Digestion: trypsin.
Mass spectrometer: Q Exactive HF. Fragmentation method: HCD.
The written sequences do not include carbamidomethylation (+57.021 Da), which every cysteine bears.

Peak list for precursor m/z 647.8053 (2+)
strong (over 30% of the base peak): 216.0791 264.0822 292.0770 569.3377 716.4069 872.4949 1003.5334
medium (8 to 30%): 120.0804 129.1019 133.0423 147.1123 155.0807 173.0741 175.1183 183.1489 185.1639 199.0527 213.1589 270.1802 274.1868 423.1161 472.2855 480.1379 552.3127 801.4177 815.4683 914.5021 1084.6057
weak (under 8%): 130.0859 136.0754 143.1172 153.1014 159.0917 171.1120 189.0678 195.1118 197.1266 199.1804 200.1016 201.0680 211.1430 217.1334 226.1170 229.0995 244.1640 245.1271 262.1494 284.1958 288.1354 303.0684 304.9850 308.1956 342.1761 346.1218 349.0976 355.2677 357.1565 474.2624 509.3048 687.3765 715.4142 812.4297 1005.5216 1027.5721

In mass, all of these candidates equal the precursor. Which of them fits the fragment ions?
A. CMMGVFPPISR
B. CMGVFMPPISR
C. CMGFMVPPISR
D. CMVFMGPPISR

Result: A, CMMGVFPPISR.

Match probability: 0.99
Assigned peaks:
m/z 120.0804: imm(F)
m/z 133.0423: a1
m/z 175.1183: y1
m/z 183.1489: int PI-CO
m/z 189.0678: int MG
m/z 195.1118: int PP
m/z 211.1430: int PI
m/z 217.1334: int FP-CO
m/z 245.1271: int FP
m/z 262.1494: y2
m/z 264.0822: a2
m/z 288.1354: int MGV
m/z 292.0770: b2
m/z 308.1956: int PPI
m/z 423.1161: b3
m/z 472.2855: y4
m/z 480.1379: b4
m/z 552.3127: y5-NH3
m/z 569.3377: y5
m/z 716.4069: y6
m/z 815.4683: y7
m/z 872.4949: y8
m/z 1003.5334: y9